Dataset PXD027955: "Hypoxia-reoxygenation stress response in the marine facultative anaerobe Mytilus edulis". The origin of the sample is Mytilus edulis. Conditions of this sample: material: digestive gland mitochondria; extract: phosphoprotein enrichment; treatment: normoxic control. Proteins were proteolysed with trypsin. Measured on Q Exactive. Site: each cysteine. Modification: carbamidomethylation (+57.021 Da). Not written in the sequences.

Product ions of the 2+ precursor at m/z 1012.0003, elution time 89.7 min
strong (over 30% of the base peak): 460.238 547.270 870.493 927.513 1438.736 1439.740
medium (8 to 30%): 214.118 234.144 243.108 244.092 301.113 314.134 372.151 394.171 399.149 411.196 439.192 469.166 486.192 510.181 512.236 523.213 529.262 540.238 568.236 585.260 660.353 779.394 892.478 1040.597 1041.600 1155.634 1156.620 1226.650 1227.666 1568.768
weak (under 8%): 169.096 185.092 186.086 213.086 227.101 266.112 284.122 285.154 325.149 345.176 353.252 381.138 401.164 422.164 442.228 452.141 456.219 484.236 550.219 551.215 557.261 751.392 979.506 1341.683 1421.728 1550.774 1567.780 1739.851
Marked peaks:
- 234.144: y_2
- 460.238: y_4
- 547.270: y_5
- 660.353: y_6
- 870.493: y_8
- 927.513: y_9
- 1040.597: y_10
- 1226.650: y_12
- 1341.683: y_13
- 1438.736: y_14
- 1567.780: y_15
- 214.118: b_2
- 285.154: b_3
- 456.219: b_5
- 585.260: b_6
- 345.176: y_3-H2O
- 442.228: y_4-H2O
- 529.262: y_5-H2O
- 325.149: b_4-NH3
- 439.192: b_5-NH3
- 568.236: b_6-NH3
- 185.092: internal-SP
- 186.086: internal-NA
- 213.086: internal-PD
- 227.101: internal-EP
- 243.108: internal-NAG
- 244.092: internal-NE
- 284.122: internal-PDA
- 301.113: internal-GNE
- 314.134: internal-SPE
- 372.151: internal-AGNE
- 399.149: internal-PDAD
- 401.164: internal-SPES
- 512.236: internal-PDADI
- 1041.600: y_10 iso1
- 1439.740: y_14 iso1
Proposed peptide: VNAGNEPDADIGPLISPESK 99%
Molecular formula: C86H139N23O33; Monoisotopic mass: 2021.9906 Da; Intensity explained: 77%; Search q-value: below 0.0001; Residues the ladder does not order: V1-N2, G4-N5, A9-D10, P13-L14, P17-E18, S19-K20